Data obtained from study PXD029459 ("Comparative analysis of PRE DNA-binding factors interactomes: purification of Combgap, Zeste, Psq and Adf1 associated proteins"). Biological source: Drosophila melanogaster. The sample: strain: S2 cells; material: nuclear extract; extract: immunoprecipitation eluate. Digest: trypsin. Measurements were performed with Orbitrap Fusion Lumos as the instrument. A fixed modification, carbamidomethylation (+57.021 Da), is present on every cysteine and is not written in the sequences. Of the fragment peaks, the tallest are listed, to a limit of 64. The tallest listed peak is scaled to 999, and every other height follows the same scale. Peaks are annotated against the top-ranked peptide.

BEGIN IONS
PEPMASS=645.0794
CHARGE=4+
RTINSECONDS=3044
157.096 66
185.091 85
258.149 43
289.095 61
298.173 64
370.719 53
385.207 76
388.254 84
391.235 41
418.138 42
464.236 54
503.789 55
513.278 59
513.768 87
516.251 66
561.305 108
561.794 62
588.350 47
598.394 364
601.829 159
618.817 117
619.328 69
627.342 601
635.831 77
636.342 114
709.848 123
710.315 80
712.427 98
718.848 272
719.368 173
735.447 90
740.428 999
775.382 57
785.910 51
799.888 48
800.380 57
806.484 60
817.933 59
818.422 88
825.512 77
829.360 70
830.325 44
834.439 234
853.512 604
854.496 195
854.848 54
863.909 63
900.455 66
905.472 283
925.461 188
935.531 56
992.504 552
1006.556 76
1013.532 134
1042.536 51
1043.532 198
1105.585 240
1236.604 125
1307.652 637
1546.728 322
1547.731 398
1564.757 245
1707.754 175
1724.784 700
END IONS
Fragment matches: y3 (388.25) | y5 (598.39) | y6 (735.45) | y7 (806.48) | y8 (935.53) | y9 (1006.56) | y9++ (503.79) | y10++ (561.31) | y11 (1236.60) | y11++ (618.82) | y12 (1307.65) | y13++ (718.85) | y14 (1564.76) | y15 (1724.78) | b5 (627.34) | b6 (740.43) | b6++ (370.72) | b7 (853.51) | b8 (1013.53) | b10++ (635.83) | y2-NH3 (258.15) | y13-H2O++ (709.85) | y14-H2O (1546.73) | y14-NH3 (1547.73) | y15-NH3 (1707.75) | a7 (825.51) | internal CQ (289.10) | internal CQE (418.14)
Interpretation: LRDIEILCQEADDAEAHPIIQK 0.99
Modifications: only the fixed ones | Matched intensity: 63% | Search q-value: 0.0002
Apparently also in the isolation window: SPLSADMSLGLAK, 2+, precursor 645.34. Ions: b2 (185.09) | b3 (298.17) | b4 (385.21) | y8 (834.44) | y9 (905.47) | y10 (992.50) | y11 (1105.59)